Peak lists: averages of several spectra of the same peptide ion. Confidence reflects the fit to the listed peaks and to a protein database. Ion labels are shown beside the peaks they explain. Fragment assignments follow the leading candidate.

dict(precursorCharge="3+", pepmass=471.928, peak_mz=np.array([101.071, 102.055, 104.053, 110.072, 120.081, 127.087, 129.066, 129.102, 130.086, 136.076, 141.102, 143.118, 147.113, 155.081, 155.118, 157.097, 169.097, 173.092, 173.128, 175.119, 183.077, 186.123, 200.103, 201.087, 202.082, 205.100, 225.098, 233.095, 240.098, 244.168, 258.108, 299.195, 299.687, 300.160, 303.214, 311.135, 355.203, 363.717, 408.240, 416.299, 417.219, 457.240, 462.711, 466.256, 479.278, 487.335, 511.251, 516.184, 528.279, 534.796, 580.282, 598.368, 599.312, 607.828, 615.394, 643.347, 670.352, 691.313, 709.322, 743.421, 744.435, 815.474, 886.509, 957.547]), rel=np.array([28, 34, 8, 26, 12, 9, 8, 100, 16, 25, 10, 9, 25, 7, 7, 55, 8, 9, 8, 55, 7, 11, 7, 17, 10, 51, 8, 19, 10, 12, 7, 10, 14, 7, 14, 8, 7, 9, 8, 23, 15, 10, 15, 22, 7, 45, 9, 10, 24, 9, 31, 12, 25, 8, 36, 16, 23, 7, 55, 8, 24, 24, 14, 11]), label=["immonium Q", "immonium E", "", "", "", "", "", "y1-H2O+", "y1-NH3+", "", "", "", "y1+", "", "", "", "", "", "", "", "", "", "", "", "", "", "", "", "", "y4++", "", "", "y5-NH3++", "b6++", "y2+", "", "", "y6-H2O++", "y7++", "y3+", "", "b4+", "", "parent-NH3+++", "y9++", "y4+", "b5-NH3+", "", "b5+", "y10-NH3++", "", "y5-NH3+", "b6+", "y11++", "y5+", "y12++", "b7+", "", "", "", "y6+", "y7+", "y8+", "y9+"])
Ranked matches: {"KAEQAAAEQALK[+27.9949]K": "98%"}
Mods: formylation on K12
Molecular formula: C60H104N18O21
Calculated monoisotopic mass: 1412.7623 Da
Backbone bonds with an ion: 11 of 12
Stretches of unproven order: E3-Q4

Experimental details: The sample was obtained from Escherichia coli. Fragmentation method: HCD.